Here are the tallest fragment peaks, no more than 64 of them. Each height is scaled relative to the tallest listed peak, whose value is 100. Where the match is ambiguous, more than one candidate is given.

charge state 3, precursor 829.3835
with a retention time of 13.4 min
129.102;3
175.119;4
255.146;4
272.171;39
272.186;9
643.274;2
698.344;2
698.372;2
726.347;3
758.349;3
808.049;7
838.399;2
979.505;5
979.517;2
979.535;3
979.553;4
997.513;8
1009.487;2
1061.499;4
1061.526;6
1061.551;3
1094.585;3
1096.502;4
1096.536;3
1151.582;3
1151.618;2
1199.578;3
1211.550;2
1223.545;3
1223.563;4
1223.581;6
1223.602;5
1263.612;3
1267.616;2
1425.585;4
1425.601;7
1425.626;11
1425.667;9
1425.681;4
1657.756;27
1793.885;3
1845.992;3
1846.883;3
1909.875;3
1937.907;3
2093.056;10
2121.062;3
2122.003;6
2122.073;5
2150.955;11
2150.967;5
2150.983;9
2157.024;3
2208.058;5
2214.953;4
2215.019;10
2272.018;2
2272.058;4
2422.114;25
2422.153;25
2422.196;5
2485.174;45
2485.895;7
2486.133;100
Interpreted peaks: y1 (175.119) | y2-NH3 (255.146) | y2 (272.171) | prec-CH4SO³⁺ (808.049) | y9-CH4SO (997.513) | y9 (1061.526) | y11-CH4SO (1199.578) | b10 (1223.563) | b12 (1425.626) | y16-H2O (1909.875) | b19-CH4SO (2150.967) | y18 (2157.024) | b19 (2214.953) | y19 (2272.058) | prec (2486.133)
Proposed sequence: VDDTQFVRFDSDAASQRM[Oxidation]EPR
P(correct): 90%
Competing matches: none in contention
Mods: oxidation on M18
Chemical formula: C103H160N32O38S
Theoretical neutral mass: 2485.1292 Da
Error: -0.2 ppm
Intensity explained: 39%
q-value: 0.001
Species: Homo sapiens
Order taken from the database: V1-D2, T4-D10, S11-D12, A13-E19

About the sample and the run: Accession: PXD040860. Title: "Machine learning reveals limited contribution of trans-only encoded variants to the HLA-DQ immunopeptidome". Organism of origin: Homo sapiens. Sample details: run type: fraction series; strain: IHW09090; material: HLA-homozygous B lymphoblastoid cells; medium: RPMI with 15% fetal bovine serum and sodium pyruvate; extract: HLA-DQ-bound peptides (SPVL3 antibody affinity eluate); fraction: RP-HPLC fraction 20. These are peptides measured without any protease digest. Data acquired on TripleTOF 5600.